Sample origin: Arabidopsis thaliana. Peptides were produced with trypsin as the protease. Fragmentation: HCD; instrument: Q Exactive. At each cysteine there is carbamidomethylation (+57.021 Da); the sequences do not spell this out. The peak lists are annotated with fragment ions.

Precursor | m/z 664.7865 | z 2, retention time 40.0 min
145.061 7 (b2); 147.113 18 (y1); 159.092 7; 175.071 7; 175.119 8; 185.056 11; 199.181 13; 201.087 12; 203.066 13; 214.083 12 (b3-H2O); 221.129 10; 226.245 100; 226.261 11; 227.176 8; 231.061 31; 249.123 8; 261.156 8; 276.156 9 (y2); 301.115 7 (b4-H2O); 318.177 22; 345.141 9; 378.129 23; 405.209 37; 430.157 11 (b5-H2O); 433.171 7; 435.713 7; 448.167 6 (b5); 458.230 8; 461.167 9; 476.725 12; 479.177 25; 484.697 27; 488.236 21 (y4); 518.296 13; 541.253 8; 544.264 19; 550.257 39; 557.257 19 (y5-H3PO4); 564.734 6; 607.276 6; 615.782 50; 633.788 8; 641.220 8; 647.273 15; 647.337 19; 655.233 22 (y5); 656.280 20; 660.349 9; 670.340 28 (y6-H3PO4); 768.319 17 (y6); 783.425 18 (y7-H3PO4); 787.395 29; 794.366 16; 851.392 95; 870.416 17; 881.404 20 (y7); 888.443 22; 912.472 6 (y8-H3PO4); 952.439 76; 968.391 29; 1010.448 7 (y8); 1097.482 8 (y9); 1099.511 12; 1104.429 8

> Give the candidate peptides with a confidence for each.
1) GSSSEILS(ph)PDEK 99%

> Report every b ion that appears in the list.
b2 and b5.

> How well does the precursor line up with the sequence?
Against the calculated m/z of 664.7845, the error is +3.0 ppm.